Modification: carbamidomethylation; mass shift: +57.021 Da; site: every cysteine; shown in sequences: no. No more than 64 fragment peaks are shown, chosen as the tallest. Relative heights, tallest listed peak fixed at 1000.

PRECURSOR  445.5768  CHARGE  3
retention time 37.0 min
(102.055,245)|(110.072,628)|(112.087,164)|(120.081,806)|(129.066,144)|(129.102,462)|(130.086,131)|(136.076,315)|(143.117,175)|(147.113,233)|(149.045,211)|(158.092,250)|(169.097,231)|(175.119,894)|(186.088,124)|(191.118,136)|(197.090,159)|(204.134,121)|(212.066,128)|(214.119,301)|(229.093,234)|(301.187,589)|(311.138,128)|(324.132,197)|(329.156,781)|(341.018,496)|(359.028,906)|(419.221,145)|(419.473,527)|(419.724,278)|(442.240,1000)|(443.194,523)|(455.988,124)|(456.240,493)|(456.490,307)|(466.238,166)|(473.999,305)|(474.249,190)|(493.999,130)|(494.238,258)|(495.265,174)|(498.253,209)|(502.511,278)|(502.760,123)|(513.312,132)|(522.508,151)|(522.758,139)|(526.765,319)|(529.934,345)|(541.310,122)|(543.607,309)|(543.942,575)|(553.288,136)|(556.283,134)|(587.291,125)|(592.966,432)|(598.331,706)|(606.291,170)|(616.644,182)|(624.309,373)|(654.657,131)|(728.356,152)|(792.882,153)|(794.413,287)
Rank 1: RGDIVGIEGHPGK (99%)
Modifications: none | Molecular formula: C57H95N19O18 | Bond coverage: 9 of 12 | Protein: Lysine--tRNA ligase (DPMN_170395, A0A9D4IE83) | Residues: 156-168 | Neutral mass: 1333.709 Da
Explained peaks:
y1 147.113
y2 204.134
y3 301.187
y5 495.265
y6 624.309
y8 794.413
b3 329.156
b4 442.240
b5 541.310
b6 598.331
y1-H2O 129.102
y1-NH3 130.086
a5 513.312
EGH internal 324.132
immonium E 102.055
immonium H 110.072
immonium R-NH3 112.087

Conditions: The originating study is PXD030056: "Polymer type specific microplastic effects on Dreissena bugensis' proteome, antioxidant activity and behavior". Sample origin: Dreissena rostriformis bugensis. Proteins were digested with trypsin. Recorded on Q Exactive HF-X.